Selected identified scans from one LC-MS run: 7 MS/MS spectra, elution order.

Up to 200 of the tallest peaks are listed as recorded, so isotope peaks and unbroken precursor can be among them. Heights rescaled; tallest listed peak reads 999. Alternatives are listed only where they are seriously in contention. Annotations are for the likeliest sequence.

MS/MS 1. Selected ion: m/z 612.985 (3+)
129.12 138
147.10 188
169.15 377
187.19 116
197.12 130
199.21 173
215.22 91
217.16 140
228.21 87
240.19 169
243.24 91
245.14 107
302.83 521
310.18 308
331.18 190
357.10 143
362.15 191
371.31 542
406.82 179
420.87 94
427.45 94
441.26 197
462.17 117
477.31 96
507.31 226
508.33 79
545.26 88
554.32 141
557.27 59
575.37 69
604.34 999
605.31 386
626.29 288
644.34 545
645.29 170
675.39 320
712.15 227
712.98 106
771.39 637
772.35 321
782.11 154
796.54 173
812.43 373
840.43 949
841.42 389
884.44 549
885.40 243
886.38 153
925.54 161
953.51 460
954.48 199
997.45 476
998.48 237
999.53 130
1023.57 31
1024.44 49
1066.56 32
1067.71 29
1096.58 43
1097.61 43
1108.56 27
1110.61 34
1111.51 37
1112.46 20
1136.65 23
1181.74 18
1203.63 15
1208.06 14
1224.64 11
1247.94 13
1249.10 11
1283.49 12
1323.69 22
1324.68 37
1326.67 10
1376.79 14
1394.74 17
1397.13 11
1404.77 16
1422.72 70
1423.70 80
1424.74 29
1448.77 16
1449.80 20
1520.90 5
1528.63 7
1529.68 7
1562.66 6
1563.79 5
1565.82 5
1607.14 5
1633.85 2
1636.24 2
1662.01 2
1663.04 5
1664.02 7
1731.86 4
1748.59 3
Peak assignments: 147.10 = y1, 310.18 = y2, 441.26 = y3, 554.32 = y4, 771.39 = y6, 884.44 = y7, 997.45 = y8, 1096.58 = y9, 215.22 = b2, 557.27 = b5, 644.34 = b6, 840.43 = b8, 420.87 = b8++, 953.51 = b9, 477.31 = b9++, 1066.56 = b10, 129.12 = y1-H2O, 197.12 = b2-H2O, 626.29 = b6-H2O, 187.19 = a2, 925.54 = a9, 371.31 = b3 or b7++, 645.29 = b6 isotope, 772.35 = y6 isotope, 841.42 = b8 isotope, 885.40 = y7 isotope, 954.48 = b9 isotope, 998.48 = y8 isotope
Putative IDs: {"VDREGSPVLLNCLMYK": "very likely"}

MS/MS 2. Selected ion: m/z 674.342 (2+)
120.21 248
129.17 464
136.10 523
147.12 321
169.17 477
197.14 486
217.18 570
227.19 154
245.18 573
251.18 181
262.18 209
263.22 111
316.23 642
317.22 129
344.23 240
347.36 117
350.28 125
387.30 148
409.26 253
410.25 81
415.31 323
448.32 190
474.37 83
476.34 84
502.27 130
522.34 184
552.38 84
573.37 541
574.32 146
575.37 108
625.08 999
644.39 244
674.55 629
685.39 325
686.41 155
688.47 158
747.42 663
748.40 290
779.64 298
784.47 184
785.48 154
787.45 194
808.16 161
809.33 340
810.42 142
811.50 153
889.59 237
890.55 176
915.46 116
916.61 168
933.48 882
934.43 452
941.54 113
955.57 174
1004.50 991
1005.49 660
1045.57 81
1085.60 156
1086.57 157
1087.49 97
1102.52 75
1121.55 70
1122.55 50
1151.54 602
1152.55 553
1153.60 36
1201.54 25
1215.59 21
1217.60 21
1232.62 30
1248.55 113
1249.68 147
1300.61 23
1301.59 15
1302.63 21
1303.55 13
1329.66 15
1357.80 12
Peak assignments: 147.12 = y1, 347.36 = y3, 476.34 = y4, 573.37 = y5, 644.39 = y6, 747.42 = y7, 933.48 = y8, 1004.50 = y9, 1151.54 = y10, 1248.55 = y11, 625.08 = y11++, 197.14 = b2, 344.23 = b3, 415.31 = b4, 1201.54 = b11, 129.17 = y1-H2O, 915.46 = y8-H2O, 169.17 = a2, 316.23 = a3, 387.30 = a4, 120.21 = Imm-F, 574.32 = y5 isotope, 748.40 = y7 isotope, 934.43 = y8 isotope, 1005.49 = y9 isotope, 1152.55 = y10 isotope
Putative IDs: {"VPFAWCAPESLK": "very likely"}

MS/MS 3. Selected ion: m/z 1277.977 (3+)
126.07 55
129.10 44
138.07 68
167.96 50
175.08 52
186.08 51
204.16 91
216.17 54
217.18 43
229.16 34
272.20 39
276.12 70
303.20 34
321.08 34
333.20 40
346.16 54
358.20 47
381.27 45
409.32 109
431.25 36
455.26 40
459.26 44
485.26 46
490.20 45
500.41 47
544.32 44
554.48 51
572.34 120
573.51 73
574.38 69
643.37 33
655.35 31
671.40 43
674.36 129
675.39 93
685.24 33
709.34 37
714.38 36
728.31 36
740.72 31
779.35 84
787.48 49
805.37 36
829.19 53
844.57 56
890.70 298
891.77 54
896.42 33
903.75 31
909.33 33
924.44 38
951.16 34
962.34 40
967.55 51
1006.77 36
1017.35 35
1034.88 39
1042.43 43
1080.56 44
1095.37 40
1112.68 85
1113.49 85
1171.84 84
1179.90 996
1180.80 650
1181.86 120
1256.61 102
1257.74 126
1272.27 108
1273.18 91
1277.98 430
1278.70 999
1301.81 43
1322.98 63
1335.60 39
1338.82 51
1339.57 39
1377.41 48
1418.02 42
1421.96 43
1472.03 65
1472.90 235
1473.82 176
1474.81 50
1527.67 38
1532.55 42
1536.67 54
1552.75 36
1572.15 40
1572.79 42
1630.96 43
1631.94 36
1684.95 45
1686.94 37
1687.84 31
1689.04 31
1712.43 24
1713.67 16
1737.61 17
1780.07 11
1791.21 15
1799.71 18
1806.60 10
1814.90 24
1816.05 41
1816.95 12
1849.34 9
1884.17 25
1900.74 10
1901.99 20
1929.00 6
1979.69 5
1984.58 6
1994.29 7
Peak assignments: 175.08 = y1, 276.12 = y2, 333.20 = y3, 1256.61 = y11, 1630.96 = y29++, 1712.43 = y30++, 272.20 = b3, 409.32 = b4, 572.34 = b5, 655.35 = b6-H2O, 1272.27 = p-H2O+++
Putative IDs: {"ASLHYTGESQLTEVLQNLGKDQYPQQSLEQIGTR": "very likely"}
Share of listed intensity explained: 8%
Order taken from the database: A1-L3, T6-Y23, P24-I31

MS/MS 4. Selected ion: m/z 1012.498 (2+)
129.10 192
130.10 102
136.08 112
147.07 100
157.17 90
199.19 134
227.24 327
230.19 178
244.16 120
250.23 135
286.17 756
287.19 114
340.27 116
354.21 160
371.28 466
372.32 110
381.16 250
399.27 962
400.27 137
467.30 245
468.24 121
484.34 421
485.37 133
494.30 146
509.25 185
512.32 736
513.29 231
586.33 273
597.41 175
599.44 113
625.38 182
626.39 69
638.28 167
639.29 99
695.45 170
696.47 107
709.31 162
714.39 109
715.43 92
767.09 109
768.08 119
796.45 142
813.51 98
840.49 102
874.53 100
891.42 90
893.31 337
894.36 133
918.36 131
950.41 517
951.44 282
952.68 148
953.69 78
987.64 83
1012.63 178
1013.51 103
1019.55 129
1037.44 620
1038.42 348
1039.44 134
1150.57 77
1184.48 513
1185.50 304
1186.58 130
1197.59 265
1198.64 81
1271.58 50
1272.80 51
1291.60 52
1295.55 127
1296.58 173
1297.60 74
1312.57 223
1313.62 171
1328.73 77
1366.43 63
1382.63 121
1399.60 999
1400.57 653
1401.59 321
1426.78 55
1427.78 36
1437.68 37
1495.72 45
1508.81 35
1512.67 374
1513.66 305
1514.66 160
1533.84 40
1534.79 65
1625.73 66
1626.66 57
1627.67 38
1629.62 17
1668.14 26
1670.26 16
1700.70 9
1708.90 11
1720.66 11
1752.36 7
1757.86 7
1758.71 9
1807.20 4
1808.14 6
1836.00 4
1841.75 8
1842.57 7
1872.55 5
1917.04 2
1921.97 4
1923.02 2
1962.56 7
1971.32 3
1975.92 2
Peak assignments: 147.07 = y1, 250.23 = y2, 381.16 = y3, 509.25 = y4, 638.28 = y5, 709.31 = y6, 796.45 = y7, 893.31 = y8, 950.41 = y9, 1037.44 = y10, 1184.48 = y11, 1312.57 = y12, 1399.60 = y13, 1512.67 = y14, 813.51 = y15++, 286.17 = b3, 399.27 = b4, 512.32 = b5, 625.38 = b6, 840.49 = b8, 987.64 = b9, 129.10 = y1-H2O, 1295.55 = y12-NH3, 1382.63 = y13-NH3, 1495.72 = y14-NH3, 494.30 = b5-H2O, 1757.86 = b17-NH3, 371.28 = a4, 484.34 = a5, 597.41 = a6, 400.27 = b4 isotope, 513.29 = b5 isotope, 626.39 = b6 isotope, 894.36 = y8 isotope, 951.44 = y9 isotope, 1038.42 = y10 isotope, 1185.50 = y11 isotope, 1313.62 = y12 isotope, 1400.57 = y13 isotope, 1513.66 = y14 isotope, 1758.71 = b17-NH3 isotope
Putative IDs: {"LGDLLISQFSGPSAEQMCK": "very likely"}

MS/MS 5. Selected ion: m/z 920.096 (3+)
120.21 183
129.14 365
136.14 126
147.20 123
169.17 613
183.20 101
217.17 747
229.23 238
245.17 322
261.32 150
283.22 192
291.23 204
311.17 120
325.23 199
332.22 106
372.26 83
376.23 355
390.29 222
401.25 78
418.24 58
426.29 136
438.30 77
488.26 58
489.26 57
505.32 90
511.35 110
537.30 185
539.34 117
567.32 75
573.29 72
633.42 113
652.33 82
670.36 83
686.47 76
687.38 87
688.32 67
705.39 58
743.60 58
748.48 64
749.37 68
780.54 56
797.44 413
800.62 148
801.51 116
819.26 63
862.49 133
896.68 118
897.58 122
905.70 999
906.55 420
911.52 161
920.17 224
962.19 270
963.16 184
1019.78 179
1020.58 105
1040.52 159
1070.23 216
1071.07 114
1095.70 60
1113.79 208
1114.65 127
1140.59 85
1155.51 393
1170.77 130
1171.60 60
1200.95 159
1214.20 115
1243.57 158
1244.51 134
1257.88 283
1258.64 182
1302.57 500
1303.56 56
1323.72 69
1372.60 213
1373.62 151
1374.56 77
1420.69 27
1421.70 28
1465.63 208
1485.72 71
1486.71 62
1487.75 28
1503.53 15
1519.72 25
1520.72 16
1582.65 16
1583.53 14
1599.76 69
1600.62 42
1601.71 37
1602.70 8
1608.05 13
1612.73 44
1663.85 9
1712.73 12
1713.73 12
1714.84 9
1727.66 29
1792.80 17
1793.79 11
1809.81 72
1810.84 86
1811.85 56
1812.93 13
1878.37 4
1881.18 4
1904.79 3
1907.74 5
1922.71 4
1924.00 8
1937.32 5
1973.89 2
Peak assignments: 147.20 = y1, 291.23 = y3, 390.29 = y4, 505.32 = y5, 633.42 = y6, 748.48 = y7, 862.49 = y8, 1140.59 = y10, 1243.57 = y11, 1372.60 = y12, 1485.72 = y13, 743.60 = y13++, 1599.76 = y14, 800.62 = y14++, 1809.81 = y16, 905.70 = y16++, 962.19 = y17++, 1019.78 = y18++, 1070.23 = y19++, 1113.79 = y20++, 1170.77 = y21++, 1214.20 = y22++, 1257.88 = y23++, 245.17 = b2, 332.22 = b3, 129.14 = y1-H2O, 372.26 = y4-H2O, 488.26 = y5-NH3, 896.68 = y16-H2O++, 401.25 = b4-H2O, 819.26 = b8-NH3, 749.37 = b14-H2O++, 217.17 = a2, 120.21 = Imm-F, 1244.51 = y11 isotope, 1373.62 = y12 isotope, 1486.71 = y13 isotope, 1600.62 = y14 isotope, 1810.84 = y16 isotope
Putative IDs: {"LMSSNSTDLPLNIECFMNDKDVSGK": "very likely"}

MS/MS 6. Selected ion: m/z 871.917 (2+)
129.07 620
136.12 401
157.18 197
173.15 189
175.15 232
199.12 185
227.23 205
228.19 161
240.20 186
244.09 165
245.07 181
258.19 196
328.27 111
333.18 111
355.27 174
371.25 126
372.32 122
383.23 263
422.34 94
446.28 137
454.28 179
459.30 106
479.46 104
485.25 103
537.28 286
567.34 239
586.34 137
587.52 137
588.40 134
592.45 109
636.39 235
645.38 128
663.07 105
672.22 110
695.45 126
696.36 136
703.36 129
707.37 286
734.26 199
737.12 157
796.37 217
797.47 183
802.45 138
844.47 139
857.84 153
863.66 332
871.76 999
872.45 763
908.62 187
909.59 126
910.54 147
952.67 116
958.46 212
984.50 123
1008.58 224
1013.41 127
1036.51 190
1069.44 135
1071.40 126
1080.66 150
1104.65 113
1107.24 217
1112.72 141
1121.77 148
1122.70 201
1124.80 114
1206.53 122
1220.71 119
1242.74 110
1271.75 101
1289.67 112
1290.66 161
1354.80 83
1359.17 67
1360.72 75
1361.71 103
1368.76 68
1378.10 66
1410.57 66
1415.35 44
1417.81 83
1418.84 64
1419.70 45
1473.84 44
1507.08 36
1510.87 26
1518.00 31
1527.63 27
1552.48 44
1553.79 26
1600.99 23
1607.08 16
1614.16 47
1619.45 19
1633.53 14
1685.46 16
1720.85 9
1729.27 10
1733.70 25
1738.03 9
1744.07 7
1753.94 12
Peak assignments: 175.15 = y1, 333.18 = y3, 537.28 = y5, 636.39 = y6, 707.37 = y7, 844.47 = y8, 958.46 = y9, 1289.67 = y12, 645.38 = y12++, 1360.72 = y13, 1473.84 = y14, 383.23 = b4, 454.28 = b5, 672.22 = b7, 1036.51 = b10, 1206.53 = b12, 1410.57 = b14, 157.18 = y1-H2O, 244.09 = y2-H2O, 245.07 = y2-NH3, 355.27 = a4
Putative IDs: {"[-17.0265]-QASLADCLNHAVGFASR": "very likely"}

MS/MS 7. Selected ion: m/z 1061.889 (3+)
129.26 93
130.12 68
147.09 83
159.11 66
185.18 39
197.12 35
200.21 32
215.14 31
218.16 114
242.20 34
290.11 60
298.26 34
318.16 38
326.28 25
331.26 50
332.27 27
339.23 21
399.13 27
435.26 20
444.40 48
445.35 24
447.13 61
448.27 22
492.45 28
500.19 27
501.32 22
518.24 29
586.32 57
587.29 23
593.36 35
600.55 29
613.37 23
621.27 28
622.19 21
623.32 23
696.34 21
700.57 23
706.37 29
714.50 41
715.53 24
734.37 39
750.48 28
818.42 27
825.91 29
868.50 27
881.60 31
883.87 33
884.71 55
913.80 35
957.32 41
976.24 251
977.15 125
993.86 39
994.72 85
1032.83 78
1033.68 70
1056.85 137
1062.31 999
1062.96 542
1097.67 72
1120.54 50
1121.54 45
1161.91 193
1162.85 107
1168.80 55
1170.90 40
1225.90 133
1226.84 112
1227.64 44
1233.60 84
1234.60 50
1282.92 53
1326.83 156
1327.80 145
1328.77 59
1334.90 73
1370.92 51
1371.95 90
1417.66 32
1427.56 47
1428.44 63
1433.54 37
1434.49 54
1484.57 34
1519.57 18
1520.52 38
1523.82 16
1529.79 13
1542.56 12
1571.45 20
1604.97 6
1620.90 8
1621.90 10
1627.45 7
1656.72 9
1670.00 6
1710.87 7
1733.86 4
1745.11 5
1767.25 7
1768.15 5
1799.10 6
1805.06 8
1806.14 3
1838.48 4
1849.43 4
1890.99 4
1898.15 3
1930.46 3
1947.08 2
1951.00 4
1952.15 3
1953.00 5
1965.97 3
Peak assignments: 147.09 = y1, 218.16 = y2, 331.26 = y3, 444.40 = y4, 714.50 = y7, 492.45 = y9++, 1670.00 = y15, 1951.00 = y18, 976.24 = y18++, 1032.83 = y19++, 1161.91 = y21++, 1225.90 = y22++, 318.16 = b2, 447.13 = b3, 518.24 = b4, 621.27 = b5, 734.37 = b6, 1120.54 = b9, 1233.60 = b10, 1417.66 = b12, 1370.92 = b24++, 1427.56 = b25++, 1519.57 = b27++, 129.26 = y1-H2O, 200.21 = y2-H2O, 696.34 = y7-H2O, 500.19 = b4-H2O, 290.11 = a2, 706.37 = a6, 159.11 = Imm-W, 448.27 = b3 isotope, 715.53 = y7 isotope, 1121.54 = b9 isotope, 1234.60 = b10 isotope, 1952.15 = y18 isotope
Putative IDs: {"WMEACLKEELPSPVELEESLRNGVLLAK": "very likely"}

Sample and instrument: This sample is of Homo sapiens origin. Cleaved with trypsin. Peptides were fragmented with HCD and the spectra were recorded on Orbitrap Fusion. Fragment m/z values are accurate only to about 0.5.